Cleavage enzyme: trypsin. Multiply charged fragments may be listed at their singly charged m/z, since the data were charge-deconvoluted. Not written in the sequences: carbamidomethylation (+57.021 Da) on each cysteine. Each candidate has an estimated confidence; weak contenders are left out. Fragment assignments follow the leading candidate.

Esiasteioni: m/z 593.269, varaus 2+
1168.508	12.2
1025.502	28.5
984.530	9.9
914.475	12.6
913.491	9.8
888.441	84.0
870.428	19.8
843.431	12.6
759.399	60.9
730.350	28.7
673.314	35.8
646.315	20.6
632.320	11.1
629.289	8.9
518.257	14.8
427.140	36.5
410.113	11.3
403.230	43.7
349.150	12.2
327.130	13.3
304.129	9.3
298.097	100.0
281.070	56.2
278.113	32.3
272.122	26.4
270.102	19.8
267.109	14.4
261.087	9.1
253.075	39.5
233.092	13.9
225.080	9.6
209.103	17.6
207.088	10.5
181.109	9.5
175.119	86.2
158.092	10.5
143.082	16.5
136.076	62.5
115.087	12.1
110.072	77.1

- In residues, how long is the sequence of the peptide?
  Residue count: 9.

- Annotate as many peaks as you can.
  y1 +R 175.119; y3 +ID 403.230; y4 +D 518.257; y5 +Q 646.315; y6 +L 759.399; y7 +E 888.441; y8 +H 1025.502; b2 +CH 298.097; b3 +E 427.140; y1-NH3 158.092; y5-NH3 629.289; y7-H2O 870.428; a2 270.102; HE internal 267.109; H immonium 110.072

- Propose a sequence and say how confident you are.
  CHELQDIDR
Est. probability: 0.99

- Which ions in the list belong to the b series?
  b2 and b3.